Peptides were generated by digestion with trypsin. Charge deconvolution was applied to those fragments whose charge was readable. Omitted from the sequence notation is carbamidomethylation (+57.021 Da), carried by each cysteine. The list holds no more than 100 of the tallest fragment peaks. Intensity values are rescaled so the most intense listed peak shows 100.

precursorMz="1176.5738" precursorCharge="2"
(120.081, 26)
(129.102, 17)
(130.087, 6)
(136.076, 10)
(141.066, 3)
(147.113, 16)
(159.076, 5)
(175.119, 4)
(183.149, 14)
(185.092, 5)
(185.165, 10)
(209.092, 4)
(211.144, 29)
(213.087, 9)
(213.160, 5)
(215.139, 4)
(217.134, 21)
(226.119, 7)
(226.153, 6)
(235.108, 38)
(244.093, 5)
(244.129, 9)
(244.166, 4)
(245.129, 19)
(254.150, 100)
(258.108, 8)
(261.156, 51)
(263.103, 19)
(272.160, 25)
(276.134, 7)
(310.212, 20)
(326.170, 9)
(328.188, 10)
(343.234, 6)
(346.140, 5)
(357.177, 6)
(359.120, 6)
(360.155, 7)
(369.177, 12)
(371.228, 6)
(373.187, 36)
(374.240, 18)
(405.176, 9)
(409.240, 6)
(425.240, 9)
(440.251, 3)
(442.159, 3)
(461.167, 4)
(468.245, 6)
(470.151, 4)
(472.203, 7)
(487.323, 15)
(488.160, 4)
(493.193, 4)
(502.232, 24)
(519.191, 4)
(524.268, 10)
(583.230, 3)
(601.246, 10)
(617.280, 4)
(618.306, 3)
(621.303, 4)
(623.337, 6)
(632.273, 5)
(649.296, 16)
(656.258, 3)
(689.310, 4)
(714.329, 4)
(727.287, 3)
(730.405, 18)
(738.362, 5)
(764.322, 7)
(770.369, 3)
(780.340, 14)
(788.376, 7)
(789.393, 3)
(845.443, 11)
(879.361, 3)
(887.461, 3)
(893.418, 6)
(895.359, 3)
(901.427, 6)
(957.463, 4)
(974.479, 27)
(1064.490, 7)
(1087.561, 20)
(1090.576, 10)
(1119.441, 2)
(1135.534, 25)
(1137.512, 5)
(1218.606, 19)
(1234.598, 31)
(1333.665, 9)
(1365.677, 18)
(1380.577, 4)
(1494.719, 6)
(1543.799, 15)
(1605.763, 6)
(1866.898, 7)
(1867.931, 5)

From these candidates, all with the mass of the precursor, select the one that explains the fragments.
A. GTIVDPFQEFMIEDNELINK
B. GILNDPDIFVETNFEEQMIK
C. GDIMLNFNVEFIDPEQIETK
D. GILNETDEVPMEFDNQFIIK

Answer: A (GTIVDPFQEFMIEDNELINK). Matches (b and y ions) = 15 for A, 1 for B, 2 for C and 1 for D.

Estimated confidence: very strong, 99%
Peak labels:
- imm. F, 120.081
- y1-H2O, 129.102
- y1-NH3, 130.087
- b2-H2O, 141.066
- y1, 147.113
- b2, 159.076
- y2-NH3, 244.129
- a3, 244.166
- b3-H2O, 254.150
- y2, 261.156
- b3, 272.160
- int(IVD), 328.188
- a4, 343.234
- int(NEL), 357.177
- int(EDN), 359.120
- int(DPF), 360.155
- b4, 371.228
- int(PFQ), 373.187
- y3, 374.240
- int(FQE), 405.176
- int(IVDP), 425.240
- b5-H2O, 468.245
- int(IEDN), 472.203
- y4, 487.323
- int(EDNE), 488.160
- int(PFQE), 502.232
- int(PFQEF), 649.296
- y6, 730.405
- int(PFQEFM), 780.340
- y7, 845.443
- y8, 974.479
- y9, 1087.561
- y10, 1218.606
- y11, 1365.677
- y12, 1494.719
- y15, 1866.898